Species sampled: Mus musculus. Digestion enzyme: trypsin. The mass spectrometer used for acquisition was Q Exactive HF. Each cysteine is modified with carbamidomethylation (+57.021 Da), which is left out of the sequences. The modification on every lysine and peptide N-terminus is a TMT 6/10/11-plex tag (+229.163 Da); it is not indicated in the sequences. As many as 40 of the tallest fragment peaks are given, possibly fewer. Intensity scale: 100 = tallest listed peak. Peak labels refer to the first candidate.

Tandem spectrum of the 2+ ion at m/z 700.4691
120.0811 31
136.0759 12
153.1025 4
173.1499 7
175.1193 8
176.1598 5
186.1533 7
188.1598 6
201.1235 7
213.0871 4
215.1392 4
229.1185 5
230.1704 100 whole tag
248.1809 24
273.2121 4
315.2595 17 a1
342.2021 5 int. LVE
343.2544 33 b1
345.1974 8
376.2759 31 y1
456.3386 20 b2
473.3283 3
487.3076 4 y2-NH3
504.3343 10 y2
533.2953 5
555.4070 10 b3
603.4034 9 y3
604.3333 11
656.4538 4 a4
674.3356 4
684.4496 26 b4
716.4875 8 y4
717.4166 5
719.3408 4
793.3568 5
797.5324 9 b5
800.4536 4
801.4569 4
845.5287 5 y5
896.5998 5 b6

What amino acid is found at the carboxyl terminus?
Lysine (K)

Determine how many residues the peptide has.
Peptide length = 8 residues.

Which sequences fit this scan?
LLVELVQK
Conf.: high, 99%

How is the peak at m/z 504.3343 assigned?
The annotation at m/z 504.3343 is y2, which stands for the last 2 residues (QK), charge 1+.

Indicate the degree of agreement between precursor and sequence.
Theoretical m/z = 700.4681, thus error = +1.5 ppm.